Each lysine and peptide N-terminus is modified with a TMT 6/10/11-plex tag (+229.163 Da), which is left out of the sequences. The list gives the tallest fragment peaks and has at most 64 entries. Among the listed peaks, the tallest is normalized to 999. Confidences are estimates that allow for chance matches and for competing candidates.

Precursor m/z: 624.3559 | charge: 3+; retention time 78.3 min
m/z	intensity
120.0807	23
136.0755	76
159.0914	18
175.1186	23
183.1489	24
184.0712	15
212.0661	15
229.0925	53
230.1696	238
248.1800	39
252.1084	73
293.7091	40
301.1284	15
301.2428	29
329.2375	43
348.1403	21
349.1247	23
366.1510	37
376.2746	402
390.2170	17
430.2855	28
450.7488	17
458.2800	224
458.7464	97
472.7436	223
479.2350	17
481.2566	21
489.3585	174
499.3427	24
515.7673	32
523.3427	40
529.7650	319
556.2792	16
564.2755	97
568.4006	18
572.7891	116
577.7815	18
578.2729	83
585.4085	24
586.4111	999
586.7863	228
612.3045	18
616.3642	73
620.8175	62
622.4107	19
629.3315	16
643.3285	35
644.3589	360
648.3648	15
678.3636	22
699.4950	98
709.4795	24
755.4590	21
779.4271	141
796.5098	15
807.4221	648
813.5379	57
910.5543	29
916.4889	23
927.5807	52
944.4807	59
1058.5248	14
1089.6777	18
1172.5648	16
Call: VEWYHNNLPLK [confident, 99%]
Mods: only the fixed ones; Chemical formula: C83[13C]8H137N19[15N]2O21; Precursor mass error: -2.6 ppm; Intensity explained: 85%; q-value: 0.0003; Source protein: Titin (sls, Q9I7U4); Position in protein: 1591-1601; Protein's organism: Drosophila melanogaster; Order taken from the database: none
Assignments: imm. Y = 136.0755, imm. W = 159.0914, internal-NN = 229.0925, intact tag = 230.1696, internal-HN = 252.1084, y(3)²⁺ = 293.7091, internal-YH = 301.1284, a(1) = 301.2428, b(1) = 329.2375, internal-HNN = 366.1510, y(1) = 376.2746, a(2) = 430.2855, b(2) = 458.2800, b(5)²⁺ = 472.7436, internal-HNNL = 479.2350, y(2) = 489.3585, b(6)²⁺ = 529.7650, y(3)-H2O = 568.4006, b(7)-H2O²⁺ = 577.7815, b(7)-NH3²⁺ = 578.2729, y(3) = 586.4111, b(7)²⁺ = 586.7863, a(3) = 616.3642, b(8)²⁺ = 643.3285, b(3) = 644.3589, y(4) = 699.4950, a(4) = 779.4271, y(5)-NH3 = 796.5098, b(4) = 807.4221, y(5) = 813.5379, y(6)-NH3 = 910.5543, a(5) = 916.4889, y(6) = 927.5807, b(5) = 944.4807, b(6) = 1058.5248, b(7) = 1172.5648

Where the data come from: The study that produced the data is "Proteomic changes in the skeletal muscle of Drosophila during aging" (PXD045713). Sample origin: Drosophila melanogaster. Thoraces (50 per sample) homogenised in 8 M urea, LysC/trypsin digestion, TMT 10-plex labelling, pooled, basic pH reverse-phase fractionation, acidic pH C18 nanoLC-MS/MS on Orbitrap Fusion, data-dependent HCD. Sample details: run type: fraction series; strain: w1118; material: thorax (skeletal muscle), male; mixed conditions: age 1 week and 8 weeks; fraction: 3. Proteolytic enzyme: trypsin. Instrument: Orbitrap Fusion, HCD.